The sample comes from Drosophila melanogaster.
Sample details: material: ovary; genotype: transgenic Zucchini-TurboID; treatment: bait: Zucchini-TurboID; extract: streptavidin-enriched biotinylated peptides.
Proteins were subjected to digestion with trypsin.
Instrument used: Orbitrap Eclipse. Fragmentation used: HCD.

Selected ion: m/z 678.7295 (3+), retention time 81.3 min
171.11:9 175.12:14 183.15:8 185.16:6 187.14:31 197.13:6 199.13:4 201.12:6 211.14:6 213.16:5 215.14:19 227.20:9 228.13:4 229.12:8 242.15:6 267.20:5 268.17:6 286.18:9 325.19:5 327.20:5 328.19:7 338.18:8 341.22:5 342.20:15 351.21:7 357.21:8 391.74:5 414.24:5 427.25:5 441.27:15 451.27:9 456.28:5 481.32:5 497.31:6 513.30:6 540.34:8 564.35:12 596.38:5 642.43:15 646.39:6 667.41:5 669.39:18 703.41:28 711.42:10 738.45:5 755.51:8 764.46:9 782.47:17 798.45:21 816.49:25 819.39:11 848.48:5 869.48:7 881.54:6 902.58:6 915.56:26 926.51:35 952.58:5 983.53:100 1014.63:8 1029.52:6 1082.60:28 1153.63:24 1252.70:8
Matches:
- TLAAVGVGLVAVGGASFLLYR (confidence 99%)
Modified residues: none | Elemental formula: C95H156N24O25 | Calculated mass: 2033.1673 Da | Precursor mass error: -0.3 ppm | Explained intensity: 62% | Backbone bonds with an ion: 18 of 20 | Protein's organism: Drosophila melanogaster | Order taken from the database: T1-L2, V7-G8
Peak annotations:
int(AV): 171.11
y1: 175.12
int(LV-CO): 185.16
a2: 187.14
b2-H2O: 197.13
int(LV): 213.16
b2: 215.14
int(AVG): 228.13
int(AAV): 242.15
b3-H2O: 268.17
b3: 286.18
int(AVGV): 327.20
y2: 338.18
int(GLVA): 341.22
b4: 357.21
y3: 451.27
b5: 456.28
b6: 513.30
y4: 564.35
b8: 669.39
y5: 711.42
b9-H2O: 764.46
b9: 782.47
y6: 798.45
y7: 869.48
b10: 881.54
y8: 926.51
b11: 952.58
y9: 983.53
y10: 1082.60
y11: 1153.63
y12: 1252.70